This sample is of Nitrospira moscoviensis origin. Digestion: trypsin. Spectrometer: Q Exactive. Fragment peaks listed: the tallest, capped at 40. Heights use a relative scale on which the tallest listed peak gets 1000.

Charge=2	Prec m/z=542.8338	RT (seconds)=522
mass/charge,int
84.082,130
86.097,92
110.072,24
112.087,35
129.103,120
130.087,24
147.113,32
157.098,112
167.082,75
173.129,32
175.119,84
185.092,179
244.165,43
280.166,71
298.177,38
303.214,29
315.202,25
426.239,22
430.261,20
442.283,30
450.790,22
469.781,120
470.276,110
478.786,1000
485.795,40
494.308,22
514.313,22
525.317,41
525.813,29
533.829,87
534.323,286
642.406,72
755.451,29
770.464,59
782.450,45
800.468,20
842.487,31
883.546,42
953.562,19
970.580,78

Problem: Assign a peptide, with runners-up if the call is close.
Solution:
  PSLQSLRRK, 0.99

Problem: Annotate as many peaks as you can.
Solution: imm. K-NH3 84.082, imm. L/I 86.097, imm. R-NH3 112.087, y1-H2O+ 129.103, y1-NH3+ 130.087, y1+ 147.113, a2+ 157.098, b2-H2O+ 167.082, b2+ 185.092, b3-H2O+ 280.166, b3+ 298.177, y2+ 303.214, b4+ 426.239, y7++ 450.790, b8++ 469.781, y8-NH3++ 485.795, y8++ 494.308, parent-H2O++ 533.829, parent-NH3++ 534.323, y5-NH3+ 642.406, y6-NH3+ 770.464, b7+ 782.450, y7-NH3+ 883.546, y8-NH3+ 970.580

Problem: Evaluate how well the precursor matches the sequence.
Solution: Since the calculated m/z is 542.8329, the error works out to +1.6 ppm.

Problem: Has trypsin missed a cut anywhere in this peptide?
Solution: 2, located after R7 and R8.